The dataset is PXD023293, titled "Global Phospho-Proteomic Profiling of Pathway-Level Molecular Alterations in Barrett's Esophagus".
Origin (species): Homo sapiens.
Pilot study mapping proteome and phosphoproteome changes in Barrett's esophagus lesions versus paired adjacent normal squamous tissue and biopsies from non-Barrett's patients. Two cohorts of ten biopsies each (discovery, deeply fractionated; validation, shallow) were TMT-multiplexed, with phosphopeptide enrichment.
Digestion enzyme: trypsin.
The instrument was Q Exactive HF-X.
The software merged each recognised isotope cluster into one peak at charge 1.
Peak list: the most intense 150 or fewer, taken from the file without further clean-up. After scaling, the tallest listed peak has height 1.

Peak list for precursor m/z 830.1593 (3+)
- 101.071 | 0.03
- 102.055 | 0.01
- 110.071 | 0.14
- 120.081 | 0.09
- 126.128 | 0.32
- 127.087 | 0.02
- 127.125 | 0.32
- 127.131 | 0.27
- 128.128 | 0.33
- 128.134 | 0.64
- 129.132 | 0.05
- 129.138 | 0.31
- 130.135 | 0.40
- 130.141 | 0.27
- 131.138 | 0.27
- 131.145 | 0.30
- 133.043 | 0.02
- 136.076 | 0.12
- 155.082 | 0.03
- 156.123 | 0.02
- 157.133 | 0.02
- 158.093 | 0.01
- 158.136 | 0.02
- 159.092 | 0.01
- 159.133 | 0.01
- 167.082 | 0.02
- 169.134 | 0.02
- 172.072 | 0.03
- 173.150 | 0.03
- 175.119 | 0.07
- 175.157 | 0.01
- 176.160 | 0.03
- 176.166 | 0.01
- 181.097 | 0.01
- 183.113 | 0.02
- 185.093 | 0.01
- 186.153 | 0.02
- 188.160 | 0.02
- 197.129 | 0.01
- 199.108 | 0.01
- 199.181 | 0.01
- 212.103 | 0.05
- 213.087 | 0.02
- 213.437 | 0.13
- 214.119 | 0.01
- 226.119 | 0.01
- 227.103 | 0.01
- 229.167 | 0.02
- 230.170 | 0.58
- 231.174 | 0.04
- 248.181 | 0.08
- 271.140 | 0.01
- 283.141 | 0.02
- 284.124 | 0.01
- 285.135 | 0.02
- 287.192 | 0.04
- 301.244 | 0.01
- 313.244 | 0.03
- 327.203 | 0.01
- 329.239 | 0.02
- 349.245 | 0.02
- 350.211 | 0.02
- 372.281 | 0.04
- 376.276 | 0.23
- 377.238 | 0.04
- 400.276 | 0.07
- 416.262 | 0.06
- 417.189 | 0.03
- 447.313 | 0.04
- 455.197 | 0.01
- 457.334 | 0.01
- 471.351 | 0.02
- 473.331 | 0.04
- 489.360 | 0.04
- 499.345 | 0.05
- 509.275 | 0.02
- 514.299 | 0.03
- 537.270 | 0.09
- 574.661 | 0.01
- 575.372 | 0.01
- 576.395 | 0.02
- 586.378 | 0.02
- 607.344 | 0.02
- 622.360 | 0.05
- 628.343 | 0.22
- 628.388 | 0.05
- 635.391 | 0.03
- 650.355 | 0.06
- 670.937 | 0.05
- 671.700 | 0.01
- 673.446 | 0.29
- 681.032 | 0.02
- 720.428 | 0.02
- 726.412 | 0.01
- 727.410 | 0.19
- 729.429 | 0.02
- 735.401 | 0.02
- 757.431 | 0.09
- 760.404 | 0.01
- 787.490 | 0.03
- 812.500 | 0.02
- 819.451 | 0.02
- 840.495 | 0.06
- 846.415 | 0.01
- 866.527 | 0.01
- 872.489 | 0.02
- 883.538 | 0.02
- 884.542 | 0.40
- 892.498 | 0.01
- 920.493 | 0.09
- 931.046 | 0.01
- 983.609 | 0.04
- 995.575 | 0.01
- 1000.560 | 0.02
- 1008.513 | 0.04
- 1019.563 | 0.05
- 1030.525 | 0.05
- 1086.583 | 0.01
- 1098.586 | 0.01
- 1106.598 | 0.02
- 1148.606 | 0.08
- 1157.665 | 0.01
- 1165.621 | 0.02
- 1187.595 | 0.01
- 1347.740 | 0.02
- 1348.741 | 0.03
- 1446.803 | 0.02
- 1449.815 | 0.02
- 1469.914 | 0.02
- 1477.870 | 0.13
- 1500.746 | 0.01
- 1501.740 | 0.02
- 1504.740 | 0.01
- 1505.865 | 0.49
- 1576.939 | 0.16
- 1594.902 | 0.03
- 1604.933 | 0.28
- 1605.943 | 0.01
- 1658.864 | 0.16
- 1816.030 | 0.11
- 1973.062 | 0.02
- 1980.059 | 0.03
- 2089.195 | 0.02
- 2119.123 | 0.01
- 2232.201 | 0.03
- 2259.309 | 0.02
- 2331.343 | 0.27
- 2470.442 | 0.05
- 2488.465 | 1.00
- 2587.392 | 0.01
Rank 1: (+229.16)-GLVEEYVEK(+229.16)VPNPSLK(+229.16) (very high, 99%)
Elemental formula: C106[13C]12H193N22[15N]3O32 | Explained intensity: 71% | Cleavages seen: 15 of 15 | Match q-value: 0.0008 | Source protein: Mapk-regulated corepressor-interacting protein 1 (MCRIP1, C9JLW8) | Location: 61-76 | Measured neutral mass: 2487.456 Da
Assigned peaks: 2488.47 is prec, 128.13 is reporter, 230.17 is whole tag, 1505.87 is b9, 884.54 is y6, 130.14 is reporter, 128.13 is reporter, 127.13 is reporter, 126.13 is reporter, 129.14 is reporter, 131.15 is reporter, 673.45 is y4, 1604.93 is b10, 127.13 is reporter, 131.14 is reporter, 130.14 is reporter, 376.28 is y1, 1576.94 is a10, 1477.87 is a9, 136.08 is Y immonium, 1816.03 is b12, 920.49 is b6, 757.43 is b5, 1148.61 is b8, 400.28 is b2, 1019.56 is b7, 499.35 is b3, 129.13 is reporter, 628.39 is b4, 670.94 is y8^2+, 983.61 is y7, 489.36 is y2, 231.17 is whole tag iso1, 287.19 is b1, 372.28 is a2, 787.49 is y5, 471.35 is a3, 2089.20 is y14, 1000.56 is b14^2+, 509.28 is internal-PNPSL, 576.40 is y3, 1469.91 is y9, 586.38 is internal-VEK(+229.16), 892.50 is a6, 102.06 is E immonium, 866.53 is y11^2+, 995.58 is y13^2+, 931.05 is y12^2+, 1605.94 is b10 iso1